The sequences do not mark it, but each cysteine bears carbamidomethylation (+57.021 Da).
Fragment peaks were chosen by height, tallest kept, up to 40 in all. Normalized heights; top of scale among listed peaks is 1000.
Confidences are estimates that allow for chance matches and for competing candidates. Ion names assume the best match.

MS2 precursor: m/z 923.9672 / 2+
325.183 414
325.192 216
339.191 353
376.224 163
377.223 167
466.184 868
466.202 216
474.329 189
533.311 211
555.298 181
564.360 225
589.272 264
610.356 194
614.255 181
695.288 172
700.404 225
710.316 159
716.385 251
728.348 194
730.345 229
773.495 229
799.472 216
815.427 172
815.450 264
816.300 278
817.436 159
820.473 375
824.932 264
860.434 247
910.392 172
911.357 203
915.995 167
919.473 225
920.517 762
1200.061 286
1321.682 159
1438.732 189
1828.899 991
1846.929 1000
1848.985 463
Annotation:
  920.517 y8+
  614.255 b6+
  1438.732 b14+
  815.427 y15-H2O++
  466.202 b5-NH3+
  710.316 b7-NH3+
  910.392 b9-NH3+
  1846.929 prec+
Suggested sequence: QAPDAMLAETPTLVAYR [60%]; or another sequence or form [40%]
Measured neutral mass: 1845.920 Da

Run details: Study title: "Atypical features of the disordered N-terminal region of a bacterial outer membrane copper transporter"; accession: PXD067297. Origin (species): Caulobacter vibrioides NA1000. Conditions of this sample: strain: NA1000; medium: PYE. The protease used was trypsin. Note that the instrument was timsTOF Pro.